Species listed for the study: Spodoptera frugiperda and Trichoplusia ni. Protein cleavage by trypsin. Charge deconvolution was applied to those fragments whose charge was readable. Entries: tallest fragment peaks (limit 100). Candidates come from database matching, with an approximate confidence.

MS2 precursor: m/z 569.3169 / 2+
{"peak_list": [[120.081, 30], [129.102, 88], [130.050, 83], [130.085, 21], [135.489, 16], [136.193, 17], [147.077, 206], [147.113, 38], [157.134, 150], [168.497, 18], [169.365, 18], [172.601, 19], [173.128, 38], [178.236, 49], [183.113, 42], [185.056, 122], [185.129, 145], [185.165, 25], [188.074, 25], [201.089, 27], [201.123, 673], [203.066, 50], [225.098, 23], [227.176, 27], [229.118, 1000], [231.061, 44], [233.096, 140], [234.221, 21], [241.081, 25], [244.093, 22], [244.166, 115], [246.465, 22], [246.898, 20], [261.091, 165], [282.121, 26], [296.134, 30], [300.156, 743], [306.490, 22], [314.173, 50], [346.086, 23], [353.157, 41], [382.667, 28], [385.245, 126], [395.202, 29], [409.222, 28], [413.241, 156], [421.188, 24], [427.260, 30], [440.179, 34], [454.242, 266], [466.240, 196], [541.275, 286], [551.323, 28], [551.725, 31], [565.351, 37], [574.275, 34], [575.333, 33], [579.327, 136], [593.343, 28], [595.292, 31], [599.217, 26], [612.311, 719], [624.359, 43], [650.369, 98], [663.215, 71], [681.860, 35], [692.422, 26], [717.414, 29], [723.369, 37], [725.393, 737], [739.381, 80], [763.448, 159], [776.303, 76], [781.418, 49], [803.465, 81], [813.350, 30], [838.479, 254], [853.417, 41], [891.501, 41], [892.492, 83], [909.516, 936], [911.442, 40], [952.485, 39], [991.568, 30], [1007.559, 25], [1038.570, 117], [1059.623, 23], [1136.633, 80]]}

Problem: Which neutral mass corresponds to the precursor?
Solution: The calculation (m/z − 1.00728) × 2 returns 1136.619 Da.

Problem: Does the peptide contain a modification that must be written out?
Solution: No reportable modification.

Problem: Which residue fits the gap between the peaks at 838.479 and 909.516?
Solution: Difference 71.037, in line with alanine (A) (residue mass 71.037).

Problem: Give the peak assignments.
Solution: 130.050 [y1-NH3], 147.077 [y1], 157.134 [internal AL-CO], 185.129 [internal AL], 201.089 [internal EA], 201.123 [a2], 225.098 [internal SH], 227.176 [internal LI], 229.118 [b2], 282.121 [internal SHG], 296.134 [internal ASH], 300.156 [b3], 314.173 [internal EAL], 353.157 [internal ASHG], 385.245 [a4], 395.202 [internal SHGL], 409.222 [internal IASH], 413.241 [b4], 454.242 [y4], 541.275 [y5], 612.311 [y6], 725.393 [y7], 838.479 [y8], 891.501 [y9-H2O], 892.492 [y9-NH3], 909.516 [y9]

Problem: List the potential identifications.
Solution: VEALIASHGLQ 0.99

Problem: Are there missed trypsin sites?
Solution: No missed cleavages.

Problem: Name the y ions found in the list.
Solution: y1, y4, y5, y6, y7, y8 and y9.